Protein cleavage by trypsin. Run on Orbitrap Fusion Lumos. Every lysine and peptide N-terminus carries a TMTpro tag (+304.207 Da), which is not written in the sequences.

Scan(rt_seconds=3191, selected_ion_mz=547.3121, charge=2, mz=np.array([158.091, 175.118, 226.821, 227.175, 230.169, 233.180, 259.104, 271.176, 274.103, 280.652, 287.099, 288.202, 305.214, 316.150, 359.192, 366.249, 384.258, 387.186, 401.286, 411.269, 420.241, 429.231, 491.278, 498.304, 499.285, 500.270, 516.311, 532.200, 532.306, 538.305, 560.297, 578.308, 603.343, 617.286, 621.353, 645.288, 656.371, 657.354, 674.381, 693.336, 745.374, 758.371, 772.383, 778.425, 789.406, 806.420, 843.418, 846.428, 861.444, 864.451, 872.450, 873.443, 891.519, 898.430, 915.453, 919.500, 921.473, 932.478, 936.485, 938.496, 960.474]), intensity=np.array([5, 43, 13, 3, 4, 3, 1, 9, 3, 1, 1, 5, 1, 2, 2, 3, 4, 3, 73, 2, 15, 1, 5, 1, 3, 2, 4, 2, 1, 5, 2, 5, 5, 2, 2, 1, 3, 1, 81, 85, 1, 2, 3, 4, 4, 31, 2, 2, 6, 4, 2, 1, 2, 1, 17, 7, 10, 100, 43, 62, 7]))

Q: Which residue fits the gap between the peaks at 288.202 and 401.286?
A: gap=113.084; residue=leucine or isoleucine (L/I); residue mass=113.084

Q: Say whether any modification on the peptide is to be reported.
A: Modifications to report: none.

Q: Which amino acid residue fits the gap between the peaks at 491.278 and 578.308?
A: Subtraction gives 87.030, which matches the residue mass of serine (S) (87.032).

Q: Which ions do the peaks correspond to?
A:
| m/z | ion |
|---|---|
| 175.118 | y1+ +R |
| 288.202 | y2+ +L |
| 401.286 | y3+ +L |
| 516.311 | y4+ +D |
| 603.343 | y5+ +S |
| 674.381 | y6+ +A |
| 420.241 | b1+ +D |
| 491.278 | b2+ +A |
| 578.308 | b3+ +S |
| 693.336 | b4+ +D |
| 806.420 | b5+ +L |
| 919.500 | b6+ +L |
| 158.091 | y1-NH3+ |
| 271.176 | y2-NH3+ |
| 384.258 | y3-NH3+ |
| 498.304 | y4-H2O+ |
| 499.285 | y4-NH3+ |
| 656.371 | y6-H2O+ |
| 657.354 | y6-NH3+ |
| 560.297 | b3-H2O+ |
| 778.425 | a5+ |
| 538.305 | p-H2O++ |
| 227.175 | internal-LL |
| 274.103 | internal-ASD |
| 316.150 | internal-SDL |
| 387.186 | internal-ASDL |
| 429.231 | internal-SDLL |
| 305.214 | intact tag |

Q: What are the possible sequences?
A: DASDLLR
How sure: very high, 99%

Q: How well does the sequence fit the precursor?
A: The m/z calculates to 547.3123, so the error is -0.3 ppm.